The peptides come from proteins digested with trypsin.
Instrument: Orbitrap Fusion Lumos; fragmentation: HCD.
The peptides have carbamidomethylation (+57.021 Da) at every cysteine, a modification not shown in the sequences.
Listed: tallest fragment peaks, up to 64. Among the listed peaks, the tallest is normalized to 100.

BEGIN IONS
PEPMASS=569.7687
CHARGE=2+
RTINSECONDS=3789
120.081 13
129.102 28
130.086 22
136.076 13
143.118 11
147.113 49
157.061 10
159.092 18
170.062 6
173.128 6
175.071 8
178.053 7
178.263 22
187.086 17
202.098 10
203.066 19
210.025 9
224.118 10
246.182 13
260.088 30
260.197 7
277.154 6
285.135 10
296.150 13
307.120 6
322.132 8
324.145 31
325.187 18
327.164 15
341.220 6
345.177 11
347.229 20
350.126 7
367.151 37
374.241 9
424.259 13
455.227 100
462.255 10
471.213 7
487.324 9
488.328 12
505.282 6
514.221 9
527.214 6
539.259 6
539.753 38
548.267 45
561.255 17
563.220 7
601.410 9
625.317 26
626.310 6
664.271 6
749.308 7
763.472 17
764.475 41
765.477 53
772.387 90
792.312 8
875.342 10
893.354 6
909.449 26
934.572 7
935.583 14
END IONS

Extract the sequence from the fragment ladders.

The uncharged mass of the precursor at m/z 569.7687 (2+) is 1137.523 Da.

In the y series, reading runs from the C-terminus and begins at water plus a proton (19.018):
y1 147.113: +128.095 = K
y2 246.182: +99.069 = V
y3 347.229: +101.047 = T
y4 462.255: +115.026 = D
y5 625.317: +163.062 = Y
y6 772.387: +147.070 = F
y7 909.449: +137.062 = H
Intact peptide (MH+) less the final y ion: 229.08 = a mass that would fit D + N

b series, N-terminal end first, starting from the mass of a proton (1.007):
b 367.151: +366.144 = a gap that this step does not resolve
b 514.221: +147.070 = F
b 792.312: +278.091 = a mass that would fit D + Y, or F + M, or M + M(+15.99)
b 893.354: +101.042 = T
Delta (MH+ - H2O - last b): 227.17 = a mass that would fit K + V

Putting the steps together: [229.08 Da]HFYDTVK. This is not a full sequence.

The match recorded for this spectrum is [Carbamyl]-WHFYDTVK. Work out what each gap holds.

[Carbamyl]-W weighs 229.085, for the gap of 229.08.
Total: 1137.524 Da calculated, 1137.523 Da from the precursor.

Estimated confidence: strong, 85%
Annotated peaks: 120.081 imm F, 129.102 y(1)-H2O, 130.086 y(1)-NH3, 136.076 imm Y, 147.113 y(1), 159.092 imm W, 202.098 a(1), 246.182 y(2), 285.135 internal-HF, 347.229 y(3), 367.151 b(2), 455.227 y(7)²⁺, 462.255 y(4), 514.221 b(3), 527.214 internal-FYDT, 561.255 precursor-NH3²⁺, 625.317 y(5), 772.387 y(6), 792.312 b(5), 875.342 b(6)-H2O, 893.354 b(6), 909.449 y(7)